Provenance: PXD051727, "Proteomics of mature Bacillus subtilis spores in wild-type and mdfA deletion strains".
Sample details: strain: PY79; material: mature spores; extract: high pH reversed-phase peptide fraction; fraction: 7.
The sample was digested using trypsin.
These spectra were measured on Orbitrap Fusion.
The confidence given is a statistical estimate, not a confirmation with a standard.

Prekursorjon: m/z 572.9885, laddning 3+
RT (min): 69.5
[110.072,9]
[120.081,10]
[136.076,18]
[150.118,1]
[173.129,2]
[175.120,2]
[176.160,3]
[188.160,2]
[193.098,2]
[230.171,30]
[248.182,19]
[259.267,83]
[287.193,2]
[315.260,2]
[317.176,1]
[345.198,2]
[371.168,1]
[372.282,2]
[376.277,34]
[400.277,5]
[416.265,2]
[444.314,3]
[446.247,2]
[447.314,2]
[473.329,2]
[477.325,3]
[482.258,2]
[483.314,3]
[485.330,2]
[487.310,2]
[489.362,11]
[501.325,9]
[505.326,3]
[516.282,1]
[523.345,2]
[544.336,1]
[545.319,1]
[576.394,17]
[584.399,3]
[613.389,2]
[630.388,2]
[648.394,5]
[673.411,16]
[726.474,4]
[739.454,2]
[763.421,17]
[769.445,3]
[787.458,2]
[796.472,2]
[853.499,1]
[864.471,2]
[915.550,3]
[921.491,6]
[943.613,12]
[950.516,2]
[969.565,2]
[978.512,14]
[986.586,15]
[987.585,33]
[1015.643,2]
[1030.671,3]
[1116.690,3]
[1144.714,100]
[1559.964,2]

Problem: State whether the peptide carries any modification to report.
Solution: Yes, as follows: a TMT 6/10/11-plex tag on the N-terminus and a TMT 6/10/11-plex tag on K12.

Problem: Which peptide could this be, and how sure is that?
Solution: [+229.1629]-GITFDTGGYSIK[+229.1629]
Confidence: 0.99
Also possible: nothing close

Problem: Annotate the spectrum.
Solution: 376.28 (y1) | 489.36 (y2) | 576.39 (y3) | 739.45 (y4) | 796.47 (y5) | 853.50 (y6) | 287.19 (b1) | 400.28 (b2) | 501.33 (b3) | 648.39 (b4) | 763.42 (b5) | 864.47 (b6) | 921.49 (b7) | 978.51 (b8) | 483.31 (b3-H2O) | 630.39 (b4-H2O) | 372.28 (a2) | 473.33 (a3) | 950.52 (a8) | 120.08 (imm. F) | 136.08 (imm. Y) | 230.17 (intact tag)

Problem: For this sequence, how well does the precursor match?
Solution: Error -3.7 ppm vs. calculated m/z 572.9906.

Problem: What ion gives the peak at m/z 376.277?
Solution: The signal at m/z 376.277 is annotated y1: the last residue (K), charge 1+.

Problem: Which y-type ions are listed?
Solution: y1, y2, y3, y4, y5 and y6.